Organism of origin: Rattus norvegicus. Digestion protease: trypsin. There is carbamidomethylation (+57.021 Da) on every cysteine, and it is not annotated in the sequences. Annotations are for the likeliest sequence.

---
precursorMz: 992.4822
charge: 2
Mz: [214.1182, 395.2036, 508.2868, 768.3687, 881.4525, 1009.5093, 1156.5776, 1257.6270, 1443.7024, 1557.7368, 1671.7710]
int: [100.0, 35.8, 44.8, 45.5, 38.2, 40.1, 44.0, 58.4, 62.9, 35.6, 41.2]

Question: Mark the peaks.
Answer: 395.2036 [y3 +YGR]; 508.2868 [y4 +L]; 768.3687 [y6 +ME]; 881.4525 [y7 +L]; 1009.5093 [y8 +Q]; 1156.5776 [y9 +F]; 1257.6270 [y10 +T]; 1443.7024 [y12 +GE]; 1557.7368 [y13 +N]; 1671.7710 [y14 +N]; 214.1182 [b2 +VN]

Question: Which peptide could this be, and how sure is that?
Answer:
- VNVNNGETFQLMELYGR, 99%

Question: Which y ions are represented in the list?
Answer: y3, y4, y6, y7, y8, y9, y10, y12, y13 and y14.

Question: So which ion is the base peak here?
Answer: The ion b2 gives the peak at m/z 214.1182; it corresponds to the first 2 residues (VN), charge 1+.